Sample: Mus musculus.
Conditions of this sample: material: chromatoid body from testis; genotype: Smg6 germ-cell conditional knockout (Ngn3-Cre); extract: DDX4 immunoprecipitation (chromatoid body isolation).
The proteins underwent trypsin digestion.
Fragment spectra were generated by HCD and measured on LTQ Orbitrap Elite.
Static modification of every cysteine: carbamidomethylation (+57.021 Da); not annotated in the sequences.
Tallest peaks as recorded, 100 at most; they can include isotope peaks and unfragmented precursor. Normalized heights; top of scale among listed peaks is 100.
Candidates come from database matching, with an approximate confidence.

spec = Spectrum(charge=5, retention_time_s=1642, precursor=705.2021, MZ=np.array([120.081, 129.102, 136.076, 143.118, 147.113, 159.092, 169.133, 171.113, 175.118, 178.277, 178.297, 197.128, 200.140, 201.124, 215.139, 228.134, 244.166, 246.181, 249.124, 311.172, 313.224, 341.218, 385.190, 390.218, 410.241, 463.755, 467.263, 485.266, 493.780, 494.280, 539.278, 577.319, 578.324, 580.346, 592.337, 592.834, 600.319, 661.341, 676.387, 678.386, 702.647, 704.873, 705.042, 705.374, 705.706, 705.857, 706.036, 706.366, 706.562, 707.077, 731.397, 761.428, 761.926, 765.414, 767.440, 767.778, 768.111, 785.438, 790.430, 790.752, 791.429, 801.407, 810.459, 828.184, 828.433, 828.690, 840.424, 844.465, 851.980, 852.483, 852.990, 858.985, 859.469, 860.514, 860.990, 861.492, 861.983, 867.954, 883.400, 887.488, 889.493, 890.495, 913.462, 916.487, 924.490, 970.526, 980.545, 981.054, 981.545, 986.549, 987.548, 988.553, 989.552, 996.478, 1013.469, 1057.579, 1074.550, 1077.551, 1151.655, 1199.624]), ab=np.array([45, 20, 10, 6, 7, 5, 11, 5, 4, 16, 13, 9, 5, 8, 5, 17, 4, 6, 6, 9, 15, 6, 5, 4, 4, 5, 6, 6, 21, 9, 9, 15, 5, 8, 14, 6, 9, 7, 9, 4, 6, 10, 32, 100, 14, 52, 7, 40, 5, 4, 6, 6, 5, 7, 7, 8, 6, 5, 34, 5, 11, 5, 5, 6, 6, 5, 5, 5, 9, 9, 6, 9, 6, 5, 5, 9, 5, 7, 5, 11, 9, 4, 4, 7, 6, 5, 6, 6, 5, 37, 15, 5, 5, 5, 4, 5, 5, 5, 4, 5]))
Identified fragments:
147.113  y1
246.181  y2
577.319  y5
676.387  y6
790.430  y7
889.493  y8
986.549  y9
493.780  y9++
1057.579  y10
171.113  b2
228.134  b3
341.218  b4
129.102  y1-H2O
485.266  y9-NH3++
580.346  b7-H2O
143.118  a2
200.140  a3
313.224  a4
311.172  int(PVN)
385.190  int(PGMV)
410.241  int(PVNV)
120.081  imm F
494.280  y9++ isotope
578.324  y5 isotope
791.429  y7 isotope
890.495  y8 isotope
987.548  y9 isotope
988.553  y9 2nd isotope
989.552  y9 3rd isotope
Best candidate: IGGIGTVPVGRVETGVLKPGMVVTFAPVNVTTEVK (fairly high)
Calculated mass: 3520.9691 Da; Mass error: +1.4 ppm; Matched intensity: 34%; Cleavages seen: 11 of 34; Protein: Elongation factor 1-alpha 1 (Eef1a1, P10126); Species: Mus musculus; Neutral mass: 3520.974 Da; Order not fixed by the main ion series: I1-G2, G5-F25, T31-E33